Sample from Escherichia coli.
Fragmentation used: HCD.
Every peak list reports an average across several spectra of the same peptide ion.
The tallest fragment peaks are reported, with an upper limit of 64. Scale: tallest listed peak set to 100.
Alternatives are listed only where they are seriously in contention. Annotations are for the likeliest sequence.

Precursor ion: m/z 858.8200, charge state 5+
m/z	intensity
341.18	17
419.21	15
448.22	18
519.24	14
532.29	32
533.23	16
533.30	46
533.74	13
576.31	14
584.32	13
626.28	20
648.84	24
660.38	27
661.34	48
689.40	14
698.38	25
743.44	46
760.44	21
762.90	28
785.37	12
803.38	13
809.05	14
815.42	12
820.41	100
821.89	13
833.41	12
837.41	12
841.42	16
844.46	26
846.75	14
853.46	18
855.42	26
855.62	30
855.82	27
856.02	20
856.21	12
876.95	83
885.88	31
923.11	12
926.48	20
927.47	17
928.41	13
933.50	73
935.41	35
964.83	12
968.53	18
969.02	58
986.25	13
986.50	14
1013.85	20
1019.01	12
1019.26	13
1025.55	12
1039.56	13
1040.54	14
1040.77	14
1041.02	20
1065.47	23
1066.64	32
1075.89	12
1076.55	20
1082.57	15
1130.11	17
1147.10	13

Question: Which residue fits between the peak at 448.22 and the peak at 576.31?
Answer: Difference 128.09, in line with lysine (K) (residue mass 128.09).

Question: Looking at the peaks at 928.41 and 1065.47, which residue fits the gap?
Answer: Gap: 137.06 | Match: histidine (H) | Residue mass: 137.06

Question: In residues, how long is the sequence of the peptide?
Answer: Peptide length = 38 residues.

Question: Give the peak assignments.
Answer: 820.41 y15++, 876.95 y16++, 933.50 y17++, 969.02 y18++, 935.41 b16++, 885.88 b15++, 855.62 precursor-NH3^5 13C, 762.90 y14++, 855.82 precursor-NH3^5 13C2, 855.42 precursor-NH3^5, 698.38 y13++, 648.84 y12++, 1065.47 b10, 760.44 y7, 856.02 precursor-NH3^5 13C3, 626.28 b11++, 1013.85 y27+++, 968.53 y9, 448.22 y4, 1082.57 y20++, 846.75 b22+++, 689.40 y6, 809.05 b21+++, 576.31 y5, 584.32 y11++, 928.41 b9, 1147.10 y21++, 1039.56 y10, 1025.55 y19++, 1075.89 y28+++, 785.37 b20+++, 964.83 y26+++

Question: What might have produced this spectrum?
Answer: MSMGHEVVGHWFNEEVKENLALLDEVEQAAHALKGSER
Probability: 99%
Lower-ranked matches: none

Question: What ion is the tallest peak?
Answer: The peak at m/z 820.41 comes from y15++, that is, the last 15 residues (DEVEQAAHALKGSER), charge 2+.

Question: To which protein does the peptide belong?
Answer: UPF0231 protein YacL (yacL, P0A8E5), residues 17 to 54.

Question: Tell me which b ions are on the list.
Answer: b9, b10, b11, b15, b16, b20, b21 and b22.

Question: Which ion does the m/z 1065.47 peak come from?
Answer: That peak, m/z 1065.47, is b10: the first 10 residues (MSMGHEVVGH), charge 1+.